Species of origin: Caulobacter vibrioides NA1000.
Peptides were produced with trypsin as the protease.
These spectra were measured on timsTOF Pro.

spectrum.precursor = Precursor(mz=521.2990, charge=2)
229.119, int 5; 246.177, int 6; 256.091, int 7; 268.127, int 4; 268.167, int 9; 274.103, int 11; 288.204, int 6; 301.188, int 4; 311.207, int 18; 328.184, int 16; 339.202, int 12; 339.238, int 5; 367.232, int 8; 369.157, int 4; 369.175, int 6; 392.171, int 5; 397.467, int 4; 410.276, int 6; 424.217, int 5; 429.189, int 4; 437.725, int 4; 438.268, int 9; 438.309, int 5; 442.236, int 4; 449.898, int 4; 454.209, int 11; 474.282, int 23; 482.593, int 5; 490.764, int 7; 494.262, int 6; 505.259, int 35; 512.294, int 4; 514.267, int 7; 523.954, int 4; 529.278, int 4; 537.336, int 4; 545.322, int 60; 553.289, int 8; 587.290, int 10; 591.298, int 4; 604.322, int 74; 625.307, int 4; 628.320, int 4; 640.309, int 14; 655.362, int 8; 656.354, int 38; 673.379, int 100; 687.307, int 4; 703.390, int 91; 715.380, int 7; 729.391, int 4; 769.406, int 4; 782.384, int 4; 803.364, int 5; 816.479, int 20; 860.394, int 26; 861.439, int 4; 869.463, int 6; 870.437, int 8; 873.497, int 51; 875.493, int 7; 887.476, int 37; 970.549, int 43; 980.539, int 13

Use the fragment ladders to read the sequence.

Given a precursor m/z of 521.2990 and a charge of 2+, the neutral mass equals 1040.583 Da.

Reading the y ions from the C-terminus, with water plus a proton (19.018) as the start:
y? 392.171: +373.153 = residues not identified by this step
y? 505.259: +113.088 = L/I
y? 604.322: +99.063 = V
y? 703.390: +99.068 = V
y? 816.479: +113.089 = L/I
y? 873.497: +57.018 = G
y? 970.549: +97.052 = P
From: last y ion; to: whole peptide (MH+); difference: 71.04 = A

b series, reading in from the N-terminus, initial value a proton (1.007):
b? 339.202: +338.195 = residues not identified by this step
b? 438.268: +99.066 = V
b? 537.336: +99.068 = V

Reading, N- to C-terminus: APGLVVL(373.153 Da) (unresolved stretches are given as masses). L is written for L/I.

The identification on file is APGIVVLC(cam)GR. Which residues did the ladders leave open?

The gap of 373.153 is C(cam)GR, calculated 373.153.
Its calculated mass is 1040.580 Da, and the precursor gives 1040.583.

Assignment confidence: 99%
Identified fragments: 703.390: y6+, 604.322: y5+, 873.497: y8+, 970.549: y9+, 505.259: y4+, 816.479: y7+, 311.207: a4+, 339.202: b4+, 587.290: y5-NH3+, 268.167: internal PGI, 438.268: b5+, 367.232: internal PGIV, 410.276: a5+, 392.171: y3+, 537.336: b6+, 512.294: prec-H2O++